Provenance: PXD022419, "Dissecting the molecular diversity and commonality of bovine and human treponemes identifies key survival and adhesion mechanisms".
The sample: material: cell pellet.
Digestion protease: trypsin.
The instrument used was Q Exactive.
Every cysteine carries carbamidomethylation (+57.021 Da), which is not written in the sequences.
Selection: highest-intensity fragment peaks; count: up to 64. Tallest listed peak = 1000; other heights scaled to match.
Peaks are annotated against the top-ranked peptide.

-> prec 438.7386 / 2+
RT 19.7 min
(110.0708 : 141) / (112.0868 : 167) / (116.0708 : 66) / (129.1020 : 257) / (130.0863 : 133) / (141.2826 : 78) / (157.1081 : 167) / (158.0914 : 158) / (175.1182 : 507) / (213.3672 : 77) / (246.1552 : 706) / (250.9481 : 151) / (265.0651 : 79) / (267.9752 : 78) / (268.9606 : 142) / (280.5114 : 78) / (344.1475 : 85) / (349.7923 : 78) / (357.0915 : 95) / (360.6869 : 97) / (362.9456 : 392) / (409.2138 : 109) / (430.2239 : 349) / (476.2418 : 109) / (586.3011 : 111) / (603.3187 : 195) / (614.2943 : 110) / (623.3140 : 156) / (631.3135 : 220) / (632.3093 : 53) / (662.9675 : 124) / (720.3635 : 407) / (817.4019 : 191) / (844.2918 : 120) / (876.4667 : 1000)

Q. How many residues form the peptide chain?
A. The peptide has 7 residues.

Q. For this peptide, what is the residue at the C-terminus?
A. Arginine, symbol R.

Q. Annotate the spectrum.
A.
112.0868,immonium R-NH3
157.1081,y(1)-H2O
158.0914,y(1)-NH3
175.1182,y(1)
246.1552,y(2)
360.6869,y(6)(2+)
430.2239,prec-NH3(2+)
476.2418,y(4)
603.3187,a(5)
614.2943,b(5)-NH3
623.3140,y(5)
631.3135,b(5)
720.3635,y(6)
876.4667,prec

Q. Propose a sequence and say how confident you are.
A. RPFTEAR
Estimated confidence: 99%

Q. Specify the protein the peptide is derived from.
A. Ribosomal RNA small subunit methyltransferase H (rsmH, A0AA87TFF3, Treponema medium), residues 174 to 180.